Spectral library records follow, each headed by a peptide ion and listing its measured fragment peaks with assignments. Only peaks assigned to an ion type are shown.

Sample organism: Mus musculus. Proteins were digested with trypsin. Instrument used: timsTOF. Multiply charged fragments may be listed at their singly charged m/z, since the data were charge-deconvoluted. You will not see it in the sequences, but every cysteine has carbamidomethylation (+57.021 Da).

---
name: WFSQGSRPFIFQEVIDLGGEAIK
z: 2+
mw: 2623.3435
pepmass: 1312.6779
mz: [260.1975, 306.1602, 315.1305, 331.2334, 517.2953, 574.3193, 687.4039, 802.4319, 805.8968, 849.3994, 915.5159, 1014.5798, 1206.6075, 1353.6677, 1481.7236, 1610.7719, 1709.8429, 1775.9396, 1794.9304, 1822.9167, 1937.9583, 2051.0483, 2108.0503, 2291.1965, 2294.1296, 2365.1797, 2624.3474]
relInt: [2, 1, 1, 4, 2, 6, 10, 5, 1, 3, 2, 1, 4, 2, 1, 2, 4, 2, 2, 3, 16, 1, 2, 1, 3, 1, 100]
annotation: ["y2", "a2", "int GGEA", "y3", "y5", "y6", "y7", "y8", "b13²⁺", "b7", "y9", "y10", "b10", "b11", "b12", "b13", "b14", "y16", "a15", "b15", "b16", "b17", "b18", "y21", "b20", "b21", "precursor"]
Certainty: 99%